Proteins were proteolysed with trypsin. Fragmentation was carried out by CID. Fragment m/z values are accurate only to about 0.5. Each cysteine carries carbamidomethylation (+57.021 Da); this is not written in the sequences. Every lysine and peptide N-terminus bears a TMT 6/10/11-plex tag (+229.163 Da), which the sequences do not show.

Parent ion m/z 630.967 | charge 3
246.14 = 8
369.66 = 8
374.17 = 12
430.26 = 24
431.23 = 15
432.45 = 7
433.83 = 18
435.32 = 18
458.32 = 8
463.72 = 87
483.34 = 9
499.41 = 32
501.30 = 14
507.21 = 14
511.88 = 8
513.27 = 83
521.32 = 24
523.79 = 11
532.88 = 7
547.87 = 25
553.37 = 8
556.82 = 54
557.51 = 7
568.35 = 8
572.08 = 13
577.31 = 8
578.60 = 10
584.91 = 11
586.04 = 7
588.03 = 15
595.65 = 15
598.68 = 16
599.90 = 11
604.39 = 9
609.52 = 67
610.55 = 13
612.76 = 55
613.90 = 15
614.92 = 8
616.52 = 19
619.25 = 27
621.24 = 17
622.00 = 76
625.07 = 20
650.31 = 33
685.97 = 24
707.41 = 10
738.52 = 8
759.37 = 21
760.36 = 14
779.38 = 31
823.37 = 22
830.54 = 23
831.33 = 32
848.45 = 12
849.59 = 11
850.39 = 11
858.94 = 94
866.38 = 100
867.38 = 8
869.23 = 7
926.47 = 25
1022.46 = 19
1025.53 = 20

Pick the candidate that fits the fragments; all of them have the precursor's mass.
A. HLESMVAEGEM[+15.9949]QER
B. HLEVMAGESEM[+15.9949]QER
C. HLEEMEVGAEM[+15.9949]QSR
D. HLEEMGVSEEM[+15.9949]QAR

(D)
How many b and y ions does each candidate match? 9 for A, 3 for B, 10 for C and 26 for D.

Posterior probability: 0.99
Explained peaks: y7 (866.38), b13++ (858.94), b6++ (463.72), b7++ (513.27), b3 (609.52), b8++ (556.82), y5 (650.31), y6 (779.38), b8-H2O++ (547.87), b6 (926.47), b10++ (685.97), y4 (521.32), b12++ (823.37), b11++ (759.37), b7 (1025.53), precursor-H2O+++ (625.07), y9 (1022.46), b5++ (435.32), y7++ (433.83), b9++ (621.24), b3 13C (610.55), y3 (374.17), y8++ (483.34), b4 (738.52), y9++ (511.88), y2 (246.14), y10++ (577.31), y7 13C (867.38), y10-H2O++ (568.35), b4++ (369.66)